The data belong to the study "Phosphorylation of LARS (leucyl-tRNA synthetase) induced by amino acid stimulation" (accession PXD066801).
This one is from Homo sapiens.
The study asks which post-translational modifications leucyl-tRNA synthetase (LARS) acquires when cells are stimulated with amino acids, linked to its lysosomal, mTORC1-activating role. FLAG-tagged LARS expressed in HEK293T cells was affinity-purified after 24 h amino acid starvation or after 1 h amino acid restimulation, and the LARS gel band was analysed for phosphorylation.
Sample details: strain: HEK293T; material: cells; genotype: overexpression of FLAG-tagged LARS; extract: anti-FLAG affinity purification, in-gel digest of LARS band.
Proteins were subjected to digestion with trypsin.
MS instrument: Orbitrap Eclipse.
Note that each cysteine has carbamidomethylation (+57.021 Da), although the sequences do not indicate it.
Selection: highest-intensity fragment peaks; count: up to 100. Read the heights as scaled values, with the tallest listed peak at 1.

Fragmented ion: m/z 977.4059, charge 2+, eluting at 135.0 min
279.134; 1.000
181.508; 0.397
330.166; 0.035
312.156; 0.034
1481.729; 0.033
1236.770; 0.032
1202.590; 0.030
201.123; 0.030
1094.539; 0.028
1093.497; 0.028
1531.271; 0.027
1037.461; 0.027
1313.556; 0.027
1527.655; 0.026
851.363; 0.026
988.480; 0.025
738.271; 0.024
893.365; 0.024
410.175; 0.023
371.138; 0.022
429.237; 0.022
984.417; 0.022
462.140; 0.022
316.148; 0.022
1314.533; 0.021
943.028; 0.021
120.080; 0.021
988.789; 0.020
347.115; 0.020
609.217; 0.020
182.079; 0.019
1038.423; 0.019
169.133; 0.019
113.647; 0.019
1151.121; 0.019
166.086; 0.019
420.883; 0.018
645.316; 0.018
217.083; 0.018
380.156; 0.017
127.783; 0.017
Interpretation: ISEVFDCWFESGSMPY
Assignment confidence: confident, 99%
Formula: C89H120N18O28S2 | Calculated mass: 1952.7961 Da | Error: +0.6 ppm | Share of listed intensity explained: 57% | Cleavages seen: 8 of 15 | Protein's organism: Homo sapiens | Order taken from the database: I1-S2, F5-C7, W8-E10, S11-S13
Labelled peaks: imm F at 120.080, y(1) at 182.079, b(2) at 201.123, internal-SE at 217.083, y(2) at 279.134, b(3)-H2O at 312.156, internal-SEV at 316.148, b(3) at 330.166, internal-CW at 347.115, y(3) at 410.175, b(4) at 429.237, internal-FDCW at 609.217, b(7) at 851.363, b(10) at 1313.556